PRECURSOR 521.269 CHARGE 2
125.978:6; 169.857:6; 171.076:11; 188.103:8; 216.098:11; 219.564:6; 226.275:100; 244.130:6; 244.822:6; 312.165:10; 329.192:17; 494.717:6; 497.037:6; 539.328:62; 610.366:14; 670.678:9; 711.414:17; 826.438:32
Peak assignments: 329.192 y3 +PGR | 539.328 y5 +PL | 610.366 y6 +A | 711.414 y7 +T | 826.438 y8 +D | 216.098 b2 +NT | 312.165 y3-17 | 188.103 a2
Candidates:
- NTDTAPLPGR (99%)
Modified residues: none
Calculated monoisotopic mass: 1040.5251 Da
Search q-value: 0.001

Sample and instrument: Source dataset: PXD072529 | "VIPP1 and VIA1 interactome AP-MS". The study's record names Synechocystis sp. PCC 6803 and Chlamydomonas reinhardtii. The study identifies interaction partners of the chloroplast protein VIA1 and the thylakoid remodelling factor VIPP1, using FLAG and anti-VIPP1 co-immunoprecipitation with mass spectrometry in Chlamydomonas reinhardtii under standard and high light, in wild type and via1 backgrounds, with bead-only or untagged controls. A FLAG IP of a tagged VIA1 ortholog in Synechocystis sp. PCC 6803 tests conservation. Sample conditions: extract: co-immunoprecipitation eluate, in-gel trypsin digest. The digestion used trypsin. Fragmentation technique: HCD.